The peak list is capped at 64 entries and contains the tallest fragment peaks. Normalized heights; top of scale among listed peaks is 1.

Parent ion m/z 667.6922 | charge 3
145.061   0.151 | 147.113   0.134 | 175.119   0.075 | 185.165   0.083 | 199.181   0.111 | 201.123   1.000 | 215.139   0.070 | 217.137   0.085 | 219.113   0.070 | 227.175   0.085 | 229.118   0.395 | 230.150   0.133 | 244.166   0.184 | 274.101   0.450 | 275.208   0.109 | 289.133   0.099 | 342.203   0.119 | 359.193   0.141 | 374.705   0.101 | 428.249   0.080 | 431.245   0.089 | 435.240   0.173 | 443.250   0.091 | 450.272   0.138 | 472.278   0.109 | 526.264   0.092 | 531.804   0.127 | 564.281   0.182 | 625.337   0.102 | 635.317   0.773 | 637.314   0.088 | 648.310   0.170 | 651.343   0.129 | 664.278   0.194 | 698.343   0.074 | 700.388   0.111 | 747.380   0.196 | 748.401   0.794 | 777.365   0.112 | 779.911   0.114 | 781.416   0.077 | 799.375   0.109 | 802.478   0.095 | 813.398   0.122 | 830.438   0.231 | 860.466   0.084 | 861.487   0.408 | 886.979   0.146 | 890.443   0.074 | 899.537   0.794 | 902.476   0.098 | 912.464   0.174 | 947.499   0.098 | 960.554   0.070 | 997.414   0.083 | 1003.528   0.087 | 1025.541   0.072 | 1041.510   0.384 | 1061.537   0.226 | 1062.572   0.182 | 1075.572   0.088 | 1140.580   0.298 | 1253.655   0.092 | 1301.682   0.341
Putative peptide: DIITKEPEDVLIAEC(+57.02)KK
ID confidence: 99%
Other contenders: none in contention
Modifications: carbamidomethylation on C15 | Chemical formula: C87H149N21O30S | Calculated monoisotopic mass: 2000.0500 Da | Cleavages seen: 13 of 16 | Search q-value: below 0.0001 | Protein's organism: Nasonia vitripennis | Measured neutral mass: 2000.055 Da | Residues whose order the peaks leave open: D1-I2, K5-E6, P7-E8
Assigned peaks: y1+ = 147.113 | y2+ = 275.208 | y3+ = 435.240 | y4+ = 564.281 | y5+ = 635.317 | y6+ = 748.401 | y6++ = 374.705 | y7+ = 861.487 | y7++ = 431.245 | y8+ = 960.554 | y9+ = 1075.572 | y11+ = 1301.682 | y11++ = 651.343 | y13++ = 779.911 | y14++ = 830.438 | y15++ = 886.979 | b2+ = 229.118 | b3+ = 342.203 | b4+ = 443.250 | b6+ = 700.388 | b9+ = 1041.510 | b10+ = 1140.580 | b11+ = 1253.655 | a2+ = 201.123 | II-CO internal = 199.181 | IT internal = 215.139 | II internal = 227.175 | TK internal = 230.150 | C(+57.02)K internal = 289.133 | TKE internal = 359.193 | ITKE internal = 472.278

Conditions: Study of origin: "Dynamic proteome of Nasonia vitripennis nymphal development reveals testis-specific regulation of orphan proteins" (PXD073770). The sample was sourced from Nasonia vitripennis. Digested with trypsin. Acquisition was done on Q Exactive HF.